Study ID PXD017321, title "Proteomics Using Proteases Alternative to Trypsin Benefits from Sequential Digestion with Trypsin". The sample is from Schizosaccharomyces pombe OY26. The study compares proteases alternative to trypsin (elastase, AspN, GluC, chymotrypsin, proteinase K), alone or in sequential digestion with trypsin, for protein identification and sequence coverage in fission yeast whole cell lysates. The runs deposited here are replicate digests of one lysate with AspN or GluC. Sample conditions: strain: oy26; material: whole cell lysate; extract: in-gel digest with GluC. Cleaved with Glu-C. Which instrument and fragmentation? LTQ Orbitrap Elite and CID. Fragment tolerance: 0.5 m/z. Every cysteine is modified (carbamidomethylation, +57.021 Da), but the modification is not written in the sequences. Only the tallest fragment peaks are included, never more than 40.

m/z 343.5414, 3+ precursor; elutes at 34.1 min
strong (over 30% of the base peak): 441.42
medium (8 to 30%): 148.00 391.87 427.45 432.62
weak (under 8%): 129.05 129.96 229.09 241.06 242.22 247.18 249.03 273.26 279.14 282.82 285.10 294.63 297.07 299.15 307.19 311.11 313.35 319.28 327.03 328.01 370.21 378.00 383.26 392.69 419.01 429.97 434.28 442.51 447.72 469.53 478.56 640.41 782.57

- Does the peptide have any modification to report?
  No modification to report.

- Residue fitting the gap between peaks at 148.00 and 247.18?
  It works out to 99.18, which fits valine (V) (residue mass 99.07).

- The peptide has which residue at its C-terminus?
  Glutamate, symbol E.

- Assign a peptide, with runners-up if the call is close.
  KIKQAGGVVE
Reliability: 99%
Could also be: n/a

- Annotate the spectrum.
  y1-H2O (129.96), y1 (148.00), b2 (242.22), y2 (247.18), b8++ (391.87), b9-H2O++ (432.62), b9++ (441.42)

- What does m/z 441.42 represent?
  The signal at m/z 441.42 is annotated b9++: the first 9 residues (KIKQAGGVV), charge 2+.